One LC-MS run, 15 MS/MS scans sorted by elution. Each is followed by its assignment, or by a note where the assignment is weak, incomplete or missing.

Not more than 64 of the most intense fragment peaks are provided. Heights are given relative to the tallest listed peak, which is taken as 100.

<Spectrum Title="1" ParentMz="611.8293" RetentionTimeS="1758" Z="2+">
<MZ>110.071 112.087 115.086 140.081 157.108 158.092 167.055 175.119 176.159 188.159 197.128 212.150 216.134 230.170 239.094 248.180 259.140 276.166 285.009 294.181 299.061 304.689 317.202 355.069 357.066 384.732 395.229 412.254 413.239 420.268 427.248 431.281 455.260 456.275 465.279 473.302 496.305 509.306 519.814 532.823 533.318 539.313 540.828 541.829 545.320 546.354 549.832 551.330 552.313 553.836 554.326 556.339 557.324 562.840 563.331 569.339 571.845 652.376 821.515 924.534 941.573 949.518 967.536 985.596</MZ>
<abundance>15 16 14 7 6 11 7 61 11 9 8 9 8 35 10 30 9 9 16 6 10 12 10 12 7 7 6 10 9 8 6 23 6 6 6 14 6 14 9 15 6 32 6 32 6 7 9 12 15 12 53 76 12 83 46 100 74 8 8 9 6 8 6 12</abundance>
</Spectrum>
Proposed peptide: [TMT6plex]-SRT[Phospho]PPVTR
Confidence: almost certain, 99%
Could also be: none in contention
Marked peaks:
y1	175.12
y2	276.17
y5	569.34
b1	317.20
b2	473.30
y1-H2O	157.11
y1-NH3	158.09
y2-NH3	259.14
y4-NH3	455.26
y5-H2O	551.33
y5-NH3	552.31
y6-H3PO4	652.38
b2-NH3	456.28
b3-H3PO4	556.34
prec-H3PO4 2+	562.84
int(PPV)	294.18
int(PPVT)	395.23
immonium R-NH3	112.09
whole tag	230.17

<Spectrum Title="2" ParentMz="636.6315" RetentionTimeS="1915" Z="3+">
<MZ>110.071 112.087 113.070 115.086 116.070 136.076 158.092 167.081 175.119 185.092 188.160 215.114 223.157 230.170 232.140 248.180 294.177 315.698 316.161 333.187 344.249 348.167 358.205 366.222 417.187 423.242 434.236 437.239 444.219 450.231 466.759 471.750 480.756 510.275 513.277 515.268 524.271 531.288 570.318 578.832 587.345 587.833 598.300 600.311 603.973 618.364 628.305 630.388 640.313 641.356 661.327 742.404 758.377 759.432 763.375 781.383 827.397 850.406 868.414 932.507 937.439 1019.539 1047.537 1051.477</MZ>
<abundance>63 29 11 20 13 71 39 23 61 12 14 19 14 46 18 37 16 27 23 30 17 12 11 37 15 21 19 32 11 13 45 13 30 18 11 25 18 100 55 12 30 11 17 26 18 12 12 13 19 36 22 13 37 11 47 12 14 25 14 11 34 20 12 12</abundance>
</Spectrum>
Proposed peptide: [TMT6plex]-RSNATNSSYS[Phospho]PTTGR
Confidence: almost certain, 98%
Could also be: none in contention
Marked peaks:
y1	175.12
y2	232.14
y3	333.19
y4	434.24
y5	531.29
b3	587.35
b3 2+	294.18
b5	759.43
b6 2+	437.24
b7 2+	480.76
b8	1047.54
b8 2+	524.27
y1-NH3	158.09
y2-NH3	215.11
y3-NH3	316.16
y5-H2O	513.28
y6-H3PO4	600.31
y7-H3PO4	763.38
y8-H3PO4	850.41
y9-H3PO4	937.44
y10-H3PO4	1051.48
b3-NH3	570.32
b4-NH3	641.36
b5-NH3	742.40
b7-H2O 2+	471.75
b8-H2O 2+	515.27
b10-H3PO4 2+	640.31
a8	1019.54
prec-H3PO4 3+	603.97
immonium R-NH3	112.09
immonium Y	136.08
whole tag	230.17

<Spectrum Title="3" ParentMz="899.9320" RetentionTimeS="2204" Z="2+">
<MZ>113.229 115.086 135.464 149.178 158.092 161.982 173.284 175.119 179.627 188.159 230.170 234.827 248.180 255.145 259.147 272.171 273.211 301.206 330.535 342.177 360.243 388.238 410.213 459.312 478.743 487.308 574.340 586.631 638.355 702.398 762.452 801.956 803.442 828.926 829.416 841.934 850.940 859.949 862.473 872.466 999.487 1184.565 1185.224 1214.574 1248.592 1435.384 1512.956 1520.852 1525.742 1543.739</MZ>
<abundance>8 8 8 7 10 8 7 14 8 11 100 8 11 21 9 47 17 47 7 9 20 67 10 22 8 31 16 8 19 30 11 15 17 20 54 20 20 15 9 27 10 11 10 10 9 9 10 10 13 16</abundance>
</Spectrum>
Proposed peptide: [TMT6plex]-ASVSQTS[Phospho]PQSASSPR
Confidence: almost certain, 98%
Could also be: none in contention
Marked peaks:
y1	175.12
y2	272.17
y8	829.42
b1	301.21
b2	388.24
b3	487.31
b4	574.34
b5	702.40
b6	803.44
y1-NH3	158.09
y2-NH3	255.15
y3-NH3	342.18
y10-H3PO4	999.49
y12-H3PO4	1214.57
b7-H3PO4	872.47
a1	273.21
a2	360.24
a3	459.31
prec-H3PO4 2+	850.94
whole tag	230.17

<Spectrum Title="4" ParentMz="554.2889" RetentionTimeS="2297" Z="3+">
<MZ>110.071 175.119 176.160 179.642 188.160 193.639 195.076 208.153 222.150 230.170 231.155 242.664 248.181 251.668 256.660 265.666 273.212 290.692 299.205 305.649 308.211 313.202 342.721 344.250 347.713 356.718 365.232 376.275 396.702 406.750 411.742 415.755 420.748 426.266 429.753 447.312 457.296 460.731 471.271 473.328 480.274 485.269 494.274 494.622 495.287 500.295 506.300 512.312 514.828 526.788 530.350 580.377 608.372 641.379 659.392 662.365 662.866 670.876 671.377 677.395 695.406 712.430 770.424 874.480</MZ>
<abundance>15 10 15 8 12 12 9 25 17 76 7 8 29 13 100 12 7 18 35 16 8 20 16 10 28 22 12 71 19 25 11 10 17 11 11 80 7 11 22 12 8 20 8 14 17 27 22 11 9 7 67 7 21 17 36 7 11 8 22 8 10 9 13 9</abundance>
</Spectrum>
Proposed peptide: [TMT6plex]-RGS[Phospho]LSQEM[Oxidation]AK[TMT6plex]
Confidence: almost certain, 98%
Could also be: none in contention
Marked peaks:
y1	376.28
y2	447.31
b1 2+	193.64
b2 2+	222.15
b3 2+	305.65
y3-CH4SO	530.35
y4-CH4SO	659.39
y6-CH4SO	874.48
b2-NH3	426.27
b3-H3PO4	512.31
b3-H3PO4 2+	256.66
b4-H3PO4 2+	313.20
b5-H3PO4	712.43
b5-H3PO4 2+	356.72
b5-H2O 2+	396.70
b6-H3PO4 2+	420.75
b6-H2O 2+	460.73
b7-H3PO4 2+	485.27
whole tag	230.17

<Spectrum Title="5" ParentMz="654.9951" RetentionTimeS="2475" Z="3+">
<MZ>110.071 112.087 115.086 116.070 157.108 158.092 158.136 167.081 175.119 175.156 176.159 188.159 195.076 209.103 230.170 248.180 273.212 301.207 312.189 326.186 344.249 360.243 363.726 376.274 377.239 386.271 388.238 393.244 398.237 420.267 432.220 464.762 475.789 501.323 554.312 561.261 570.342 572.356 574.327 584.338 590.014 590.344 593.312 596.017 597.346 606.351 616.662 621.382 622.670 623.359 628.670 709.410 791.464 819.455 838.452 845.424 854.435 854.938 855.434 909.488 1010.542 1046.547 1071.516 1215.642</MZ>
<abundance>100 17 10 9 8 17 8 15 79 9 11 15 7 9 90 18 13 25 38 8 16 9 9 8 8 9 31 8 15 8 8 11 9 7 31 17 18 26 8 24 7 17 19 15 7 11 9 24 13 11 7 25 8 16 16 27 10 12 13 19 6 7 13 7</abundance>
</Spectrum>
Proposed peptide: [TMT6plex]-ASPS[Phospho]PPAHAEHGGVLAR
Confidence: almost certain, 98%
Could also be: none in contention
Marked peaks:
y1	175.12
y6	572.36
y7	709.41
y8	838.45
y9	909.49
y10	1046.55
b1	301.21
b2	388.24
y1-H2O	157.11
y1-NH3	158.09
b4-H3PO4	554.31
b7-H3PO4	819.46
a1	273.21
a2	360.24
immonium H	110.07
immonium R-NH3	112.09
whole tag	230.17

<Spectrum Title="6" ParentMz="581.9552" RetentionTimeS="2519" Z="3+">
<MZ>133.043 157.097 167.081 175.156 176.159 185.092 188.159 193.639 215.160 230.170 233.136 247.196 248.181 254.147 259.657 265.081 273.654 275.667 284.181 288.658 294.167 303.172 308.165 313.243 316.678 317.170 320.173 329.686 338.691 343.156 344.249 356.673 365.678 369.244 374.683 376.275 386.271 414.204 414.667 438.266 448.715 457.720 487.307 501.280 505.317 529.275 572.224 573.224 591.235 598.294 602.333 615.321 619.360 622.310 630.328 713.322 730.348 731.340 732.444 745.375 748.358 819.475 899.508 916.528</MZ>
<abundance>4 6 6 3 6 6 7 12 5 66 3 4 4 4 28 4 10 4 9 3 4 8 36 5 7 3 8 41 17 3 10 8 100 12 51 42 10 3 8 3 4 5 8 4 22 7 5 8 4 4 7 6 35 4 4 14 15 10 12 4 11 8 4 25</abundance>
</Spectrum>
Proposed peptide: [TMT6plex]-RC[Carbamidomethyl]S[Phospho]DPSLNEK[TMT6plex]
Confidence: almost certain, 99%
Could also be: none in contention
Marked peaks:
y1	376.28
y2	505.32
y3	619.36
y4	732.44
y5	819.48
y6	916.53
b1	386.27
b1 2+	193.64
b2 2+	273.65
b4 2+	414.67
y2-H2O	487.31
y3-NH3	602.33
y6-NH3	899.51
b2-NH3	529.28
b3-H3PO4	615.32
b3-H3PO4 2+	308.17
b4-H3PO4	730.35
b4-H3PO4 2+	365.68
b5-H3PO4 2+	414.20
b6-H3PO4 2+	457.72
int(PS-CO)	157.10
int(PS-H2O)	167.08
int(PS)	185.09
immonium C(cam)	133.04
whole tag	230.17

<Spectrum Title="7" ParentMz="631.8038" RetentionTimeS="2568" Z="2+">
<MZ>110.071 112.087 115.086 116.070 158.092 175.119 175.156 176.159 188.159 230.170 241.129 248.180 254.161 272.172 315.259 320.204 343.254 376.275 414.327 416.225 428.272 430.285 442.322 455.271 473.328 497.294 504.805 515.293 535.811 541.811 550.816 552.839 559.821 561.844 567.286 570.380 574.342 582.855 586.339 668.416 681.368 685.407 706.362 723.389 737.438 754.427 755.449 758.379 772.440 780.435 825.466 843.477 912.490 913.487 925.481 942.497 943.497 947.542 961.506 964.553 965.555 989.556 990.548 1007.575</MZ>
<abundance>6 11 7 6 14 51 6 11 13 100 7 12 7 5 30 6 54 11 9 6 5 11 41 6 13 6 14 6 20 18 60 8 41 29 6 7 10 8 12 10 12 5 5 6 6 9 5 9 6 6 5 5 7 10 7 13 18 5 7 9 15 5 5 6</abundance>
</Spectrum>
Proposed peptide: [TMT6plex]-LSSS[Phospho]VSAM[Oxidation]R
Confidence: about even, 40%
Could also be: [TMT6plex]-LSS[Phospho]SVSAM[Oxidation]R [about even, 40%]; [TMT6plex]-LSSSVS[Phospho]AM[Oxidation]R [less likely, 15%]
The fragments leave the site open.
Marked peaks, assuming the first:
y1	175.12
b1	343.25
b2	430.29
y1-NH3	158.09
y4-CH4SO	416.23
y5-CH4SO	515.29
b4-H3PO4	586.34
b5-H3PO4	685.41
b6-H3PO4	772.44
b7-H3PO4	843.48
a1	315.26
immonium R-NH3	112.09
whole tag	230.17

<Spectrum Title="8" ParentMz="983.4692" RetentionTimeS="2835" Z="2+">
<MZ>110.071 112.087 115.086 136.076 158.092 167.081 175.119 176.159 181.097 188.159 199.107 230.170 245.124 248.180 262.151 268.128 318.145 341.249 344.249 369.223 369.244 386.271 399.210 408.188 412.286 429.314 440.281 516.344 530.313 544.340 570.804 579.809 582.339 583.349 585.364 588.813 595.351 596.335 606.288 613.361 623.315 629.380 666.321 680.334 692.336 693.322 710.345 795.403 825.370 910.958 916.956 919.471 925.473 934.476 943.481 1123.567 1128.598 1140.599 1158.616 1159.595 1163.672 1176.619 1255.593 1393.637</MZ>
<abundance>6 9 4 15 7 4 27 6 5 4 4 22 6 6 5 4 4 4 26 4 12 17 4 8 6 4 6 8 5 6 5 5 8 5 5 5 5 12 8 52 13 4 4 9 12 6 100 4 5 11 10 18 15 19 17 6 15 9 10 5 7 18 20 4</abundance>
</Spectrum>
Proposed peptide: [TMT6plex]-RASS[Phospho]PGYIDSPTYSR
Confidence: almost certain, 98%
Could also be: none in contention
Marked peaks:
y1	175.12
y2	262.15
y5	623.32
y6	710.35
y7	825.37
y11	1255.59
b1	386.27
b3	544.34
y1-NH3	158.09
y2-NH3	245.12
y3-NH3	408.19
y5-NH3	606.29
y6-H2O	692.34
b2-NH3	440.28
b4-H3PO4	613.36
b4-H2O	693.32
b9-H3PO4	1158.62
b9-H3PO4 2+	579.81
a2	429.31
a3	516.34
prec-H3PO4 2+	934.48
int(PT-H2O)	181.10
int(PT)	199.11
int(PGY)	318.15
immonium R-NH3	112.09
immonium Y	136.08
whole tag	230.17

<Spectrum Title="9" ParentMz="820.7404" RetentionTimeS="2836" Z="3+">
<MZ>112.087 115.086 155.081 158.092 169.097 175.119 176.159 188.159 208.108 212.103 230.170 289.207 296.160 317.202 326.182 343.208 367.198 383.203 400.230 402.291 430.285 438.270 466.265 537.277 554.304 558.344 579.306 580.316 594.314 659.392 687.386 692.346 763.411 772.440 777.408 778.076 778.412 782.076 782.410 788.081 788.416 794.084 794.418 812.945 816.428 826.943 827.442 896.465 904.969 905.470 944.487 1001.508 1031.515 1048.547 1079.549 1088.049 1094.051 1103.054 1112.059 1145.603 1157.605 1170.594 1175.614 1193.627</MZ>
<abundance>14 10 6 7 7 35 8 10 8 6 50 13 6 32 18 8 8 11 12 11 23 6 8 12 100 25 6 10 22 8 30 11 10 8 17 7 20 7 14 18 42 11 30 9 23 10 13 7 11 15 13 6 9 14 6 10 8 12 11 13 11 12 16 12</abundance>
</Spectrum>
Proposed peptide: [TMT6plex]-SLQEEQSRPPTAVSS[Phospho]PGGPAR
Confidence: highly likely, 85%
Could also be: [TMT6plex]-SLQEEQSRPPTAVS[Phospho]SPGGPAR [less likely, 10%]
The fragments leave the site open.
Marked peaks, assuming the first:
y1	175.12
y3	343.21
y4	400.23
y6	554.30
b1	317.20
b2	430.29
b3	558.34
b4	687.39
b5	816.43
b6	944.49
b7	1031.52
b8 2+	594.31
b12 2+	777.41
b13 2+	826.94
y1-NH3	158.09
y3-NH3	326.18
y4-NH3	383.20
y6-NH3	537.28
y13-H3PO4	1175.61
b8-NH3	1170.59
b15-H3PO4 2+	904.97
a1	289.21
a2	402.29
a4	659.39
prec-H3PO4 3+	788.08
int(PG)	155.08
int(PA)	169.10
int(PGG)	212.10
int(PPT)	296.16
int(PPTA)	367.20
int(PPTAV)	466.27
immonium R-NH3	112.09
whole tag	230.17
prec-H3PO4 3+ iso1	788.42
b13 2+ iso1	827.44
b15-H3PO4 2+ iso1	905.47

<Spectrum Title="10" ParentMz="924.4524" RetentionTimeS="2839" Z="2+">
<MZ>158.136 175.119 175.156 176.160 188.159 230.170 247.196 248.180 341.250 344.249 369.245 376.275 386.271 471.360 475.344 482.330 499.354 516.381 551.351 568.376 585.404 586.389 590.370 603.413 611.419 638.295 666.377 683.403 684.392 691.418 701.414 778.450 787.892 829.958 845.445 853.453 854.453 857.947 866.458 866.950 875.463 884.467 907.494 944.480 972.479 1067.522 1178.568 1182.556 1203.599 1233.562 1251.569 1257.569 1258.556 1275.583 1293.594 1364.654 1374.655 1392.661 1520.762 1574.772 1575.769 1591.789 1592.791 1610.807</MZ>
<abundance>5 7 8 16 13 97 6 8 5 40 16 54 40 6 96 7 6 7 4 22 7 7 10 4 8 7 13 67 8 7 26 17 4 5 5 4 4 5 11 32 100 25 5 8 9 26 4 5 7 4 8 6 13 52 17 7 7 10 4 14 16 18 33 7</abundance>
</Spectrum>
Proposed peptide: [TMT6plex]-RLS[Phospho]DC[Carbamidomethyl]ESTDVK[TMT6plex]
Confidence: almost certain, 99%
Could also be: none in contention
Marked peaks:
y1	376.28
y2	475.34
y3	590.37
y4	691.42
y5	778.45
y6	907.49
y7	1067.52
y8	1182.56
b1	386.27
b2	499.35
y9-H3PO4	1251.57
y10-H3PO4	1364.65
b2-NH3	482.33
b3-H3PO4	568.38
b4-H3PO4	683.40
b6-H3PO4	972.48
b9-H3PO4	1275.58
b9-H3PO4 2+	638.30
b10-H3PO4	1374.66
a2	471.36
prec-H3PO4 2+	875.46
whole tag	230.17

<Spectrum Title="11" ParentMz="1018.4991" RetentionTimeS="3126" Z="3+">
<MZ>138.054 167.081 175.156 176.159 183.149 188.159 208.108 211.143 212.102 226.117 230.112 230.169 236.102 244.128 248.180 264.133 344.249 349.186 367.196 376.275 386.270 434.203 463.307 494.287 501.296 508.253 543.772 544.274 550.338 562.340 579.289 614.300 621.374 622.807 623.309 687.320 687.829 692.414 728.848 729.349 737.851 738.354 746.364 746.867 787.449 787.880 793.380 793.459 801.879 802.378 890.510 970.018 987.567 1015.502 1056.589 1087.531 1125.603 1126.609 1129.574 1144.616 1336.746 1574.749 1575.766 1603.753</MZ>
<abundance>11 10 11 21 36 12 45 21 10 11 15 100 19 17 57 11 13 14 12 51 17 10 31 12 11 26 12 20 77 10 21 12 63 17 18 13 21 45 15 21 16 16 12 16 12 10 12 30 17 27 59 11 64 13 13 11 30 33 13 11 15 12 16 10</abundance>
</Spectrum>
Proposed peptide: [TMT6plex]-RDGEAQEAASETQPLSS[Phospho]PPTAASSK[TMT6plex]
Confidence: highly likely, 90%
Could also be: [TMT6plex]-RDGEAQEAASETQPLS[Phospho]SPPTAASSK[TMT6plex] [less likely, 5%]
The fragments leave the site open.
Marked peaks, assuming the first:
y1	376.28
y2	463.31
y3	550.34
y4	621.37
y5	692.41
y6	793.46
y7	890.51
y8	987.57
y8 2+	494.29
b1	386.27
b2	501.30
b7	1015.50
b7 2+	508.25
b8 2+	543.77
b9 2+	579.29
b10 2+	622.81
b11 2+	687.32
b12 2+	737.85
b13 2+	801.88
y9-H3PO4	1056.59
b12-H2O 2+	728.85
int(PL-CO)	183.15
int(PL)	211.14
int(TQ-H2O)	212.10
int(QP)	226.12
int(TQ)	230.11
int(TAA)	244.13
int(PPTA)	367.20
whole tag	230.17
b10 2+ iso1	623.31
b12-H2O 2+ iso1	729.35
b12 2+ iso1	738.35
b13 2+ iso1	802.38

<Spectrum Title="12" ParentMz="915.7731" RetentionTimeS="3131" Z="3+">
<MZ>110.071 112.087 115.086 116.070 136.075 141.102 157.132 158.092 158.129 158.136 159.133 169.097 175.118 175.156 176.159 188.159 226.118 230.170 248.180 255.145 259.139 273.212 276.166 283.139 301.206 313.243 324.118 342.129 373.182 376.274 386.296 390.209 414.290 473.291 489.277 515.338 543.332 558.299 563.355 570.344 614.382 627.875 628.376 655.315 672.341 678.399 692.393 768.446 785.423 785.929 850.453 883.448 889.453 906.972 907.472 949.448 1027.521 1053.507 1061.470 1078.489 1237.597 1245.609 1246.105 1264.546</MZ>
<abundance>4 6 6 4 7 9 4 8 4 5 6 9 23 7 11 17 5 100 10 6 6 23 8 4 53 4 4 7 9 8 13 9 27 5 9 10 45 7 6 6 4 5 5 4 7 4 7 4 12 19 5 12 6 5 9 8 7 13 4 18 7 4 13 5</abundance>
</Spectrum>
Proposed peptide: [TMT6plex]-AIEPQK[TMT6plex]EEADENYNS[Phospho]VNTR
Confidence: almost certain, 99%
Could also be: none in contention
Marked peaks:
y1	175.12
y2	276.17
y3	390.21
y4	489.28
b1	301.21
b2	414.29
b3	543.33
b5	768.45
b6 2+	563.36
b7 2+	627.88
b8 2+	692.39
b10 2+	785.42
b12 2+	906.97
y1-NH3	158.09
y2-NH3	259.14
y3-NH3	373.18
y5-H3PO4	558.30
y6-H3PO4	672.34
y8-H3PO4	949.45
y9-H3PO4	1078.49
y11-H3PO4	1264.55
a1	273.21
a2	386.30
a3	515.34
int(PQ)	226.12
immonium R-NH3	112.09
immonium Y	136.08
whole tag	230.17
b7 2+ iso1	628.38
b10 2+ iso1	785.93
b12 2+ iso1	907.47

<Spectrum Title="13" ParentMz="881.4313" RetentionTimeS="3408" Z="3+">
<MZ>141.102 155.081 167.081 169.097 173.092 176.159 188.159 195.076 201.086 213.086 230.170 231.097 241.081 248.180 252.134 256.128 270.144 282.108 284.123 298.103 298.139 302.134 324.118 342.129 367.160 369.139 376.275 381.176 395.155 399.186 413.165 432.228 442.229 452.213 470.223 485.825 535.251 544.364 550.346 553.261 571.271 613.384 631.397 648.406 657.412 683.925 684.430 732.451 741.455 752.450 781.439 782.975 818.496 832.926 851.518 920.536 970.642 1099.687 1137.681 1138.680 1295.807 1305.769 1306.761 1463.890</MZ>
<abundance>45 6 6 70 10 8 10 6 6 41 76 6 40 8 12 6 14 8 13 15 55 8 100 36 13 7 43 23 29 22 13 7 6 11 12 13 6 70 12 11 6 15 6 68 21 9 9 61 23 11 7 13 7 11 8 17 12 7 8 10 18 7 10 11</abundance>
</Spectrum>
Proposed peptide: [Acetyl]-S[Phospho]ETAPAETATPAPVEK[TMT6plex]S[Phospho]PAK[TMT6plex]
Confidence: about even, 40%
Could also be: [Acetyl]-SET[Phospho]APAETATPAPVEK[TMT6plex]S[Phospho]PAK[TMT6plex] [less likely, 35%]; [Acetyl]-SETAPAET[Phospho]ATPAPVEK[TMT6plex]S[Phospho]PAK[TMT6plex] [less likely, 20%]
The fragments leave the site open.
Marked peaks, assuming the first:
y1	376.28
y3	544.36
y10 2+	781.44
y4-H3PO4	613.38
y5-H3PO4	970.64
y5-H3PO4 2+	485.83
y6-H3PO4	1099.69
y6-H3PO4 2+	550.35
y8-H3PO4	1295.81
y8-H3PO4 2+	648.41
y9-H3PO4 2+	683.93
y10-H3PO4	1463.89
y10-H3PO4 2+	732.45
y11-H3PO4 2+	782.98
y12-H3PO4 2+	818.50
b2-H3PO4	241.08
b3-H3PO4	342.13
b4-H3PO4	413.17
int(TAP-H2O)	252.13
int(TAP)	270.14
int(ETA-H2O)	284.12
int(PAE)	298.14
int(ETA)	302.13
int(ETAP)	399.19
int(PAETA)	470.22
int(PAETAT)	571.27
int(PAPVEK[TMT6plex])	851.52
whole tag	230.17
y9-H3PO4 2+ iso1	684.43

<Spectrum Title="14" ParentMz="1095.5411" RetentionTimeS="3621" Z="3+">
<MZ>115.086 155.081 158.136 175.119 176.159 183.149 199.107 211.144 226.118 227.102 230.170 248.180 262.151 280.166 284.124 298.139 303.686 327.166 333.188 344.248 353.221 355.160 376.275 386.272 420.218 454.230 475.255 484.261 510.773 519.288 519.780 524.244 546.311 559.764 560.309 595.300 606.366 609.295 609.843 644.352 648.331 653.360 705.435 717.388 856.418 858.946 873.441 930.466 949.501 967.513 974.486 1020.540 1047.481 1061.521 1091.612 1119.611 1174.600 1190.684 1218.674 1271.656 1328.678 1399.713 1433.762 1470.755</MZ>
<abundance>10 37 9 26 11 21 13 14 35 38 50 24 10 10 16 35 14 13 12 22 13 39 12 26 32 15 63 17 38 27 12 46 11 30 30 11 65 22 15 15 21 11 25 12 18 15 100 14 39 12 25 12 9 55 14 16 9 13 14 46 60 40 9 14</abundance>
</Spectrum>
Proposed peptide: [TMT6plex]-RHT[Phospho]VEDAVVSQGPEAAGPLSTPQEVSASR
Confidence: almost certain, 99%
Could also be: none in contention
Marked peaks:
y1	175.12
y2	262.15
y3	333.19
y4	420.22
y5	519.29
y6	648.33
y8	873.44
y9	974.49
y10	1061.52
y11	1174.60
y12	1271.66
y13	1328.68
y14	1399.71
y15	1470.76
b1	386.27
b6	1047.48
b6 2+	524.24
b7 2+	559.76
b8 2+	609.30
y8-NH3	856.42
b3-H3PO4	606.37
b3-H3PO4 2+	303.69
b4-H3PO4	705.44
b4-H3PO4 2+	353.22
b6-H3PO4	949.50
b6-H3PO4 2+	475.26
b7-H3PO4	1020.54
b7-H3PO4 2+	510.77
b8-H3PO4	1119.61
b8-H3PO4 2+	560.31
b9-H3PO4	1218.67
b9-H3PO4 2+	609.84
b10-H3PO4 2+	653.36
b11-H3PO4	1433.76
b11-H3PO4 2+	717.39
b14-H3PO4 2+	858.95
int(GP)	155.08
int(PL-CO)	183.15
int(TP)	199.11
int(PL)	211.14
int(PQ)	226.12
int(PE)	227.10
int(GPE)	284.12
int(PEA)	298.14
int(TPQ)	327.17
int(PQE)	355.16
int(PQEV)	454.23
whole tag	230.17

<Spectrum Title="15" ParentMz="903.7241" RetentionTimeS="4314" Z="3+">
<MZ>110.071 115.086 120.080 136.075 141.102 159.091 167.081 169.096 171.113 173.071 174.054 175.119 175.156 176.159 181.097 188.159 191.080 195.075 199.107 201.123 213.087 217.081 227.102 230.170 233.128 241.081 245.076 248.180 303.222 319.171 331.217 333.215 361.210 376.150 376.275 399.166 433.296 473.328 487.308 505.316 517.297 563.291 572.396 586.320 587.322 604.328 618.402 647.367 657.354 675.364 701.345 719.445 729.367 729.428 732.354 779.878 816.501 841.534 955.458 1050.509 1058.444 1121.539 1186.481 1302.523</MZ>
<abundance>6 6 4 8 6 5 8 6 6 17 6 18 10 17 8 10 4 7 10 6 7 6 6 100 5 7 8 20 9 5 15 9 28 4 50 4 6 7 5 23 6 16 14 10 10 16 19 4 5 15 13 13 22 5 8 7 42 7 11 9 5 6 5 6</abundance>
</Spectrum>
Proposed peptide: [TMT6plex]-TWSAPYDGERPS[Phospho]PEPS[Phospho]PFGSR
Confidence: almost certain, 98%
Could also be: none in contention
Marked peaks:
y1	175.12
y3	319.17
y5	563.29
b1	331.22
b2	517.30
b3	604.33
b4	675.36
b7	1050.51
y7-H3PO4	729.37
y9-H3PO4	955.46
b3-H2O	586.32
b4-H2O	657.35
b12-H3PO4 2+	779.88
a1	303.22
a4	647.37
int(PYD)	376.15
immonium F	120.08
immonium Y	136.08
immonium W	159.09
whole tag	230.17

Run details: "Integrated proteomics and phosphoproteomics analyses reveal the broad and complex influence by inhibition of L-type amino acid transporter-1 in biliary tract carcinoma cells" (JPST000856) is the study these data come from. Taxon: Homo sapiens. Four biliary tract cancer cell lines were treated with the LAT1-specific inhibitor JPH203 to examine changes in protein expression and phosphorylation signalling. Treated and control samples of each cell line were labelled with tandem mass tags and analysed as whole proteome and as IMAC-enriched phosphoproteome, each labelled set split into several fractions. Sample details: strain: KKU-213; material: biliary tract cancer cells; extract: IMAC phosphopeptide enrichment. Protease used: trypsin. Note that the instrument was Q Exactive.